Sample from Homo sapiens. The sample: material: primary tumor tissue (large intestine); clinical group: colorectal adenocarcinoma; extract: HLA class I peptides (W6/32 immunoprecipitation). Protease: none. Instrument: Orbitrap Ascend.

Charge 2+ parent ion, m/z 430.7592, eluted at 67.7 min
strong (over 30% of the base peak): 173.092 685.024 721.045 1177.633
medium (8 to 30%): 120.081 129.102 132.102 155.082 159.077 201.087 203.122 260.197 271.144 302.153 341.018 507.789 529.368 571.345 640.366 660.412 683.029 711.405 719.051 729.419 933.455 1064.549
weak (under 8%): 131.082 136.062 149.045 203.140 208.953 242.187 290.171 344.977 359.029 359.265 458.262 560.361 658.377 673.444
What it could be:
  KETVLSAL [80%]
  KLSLESAL [15%]
The evidence is split between these peptides.
Observed mass: 859.504 Da
Marked peaks, assuming the first: {"132.102": "y(1)", "203.140": "y(2)", "290.171": "y(3)", "458.262": "b(4)", "571.345": "b(5)", "640.366": "b(6)-H2O", "658.377": "b(6)", "711.405": "b(7)-H2O", "729.419": "b(7)"}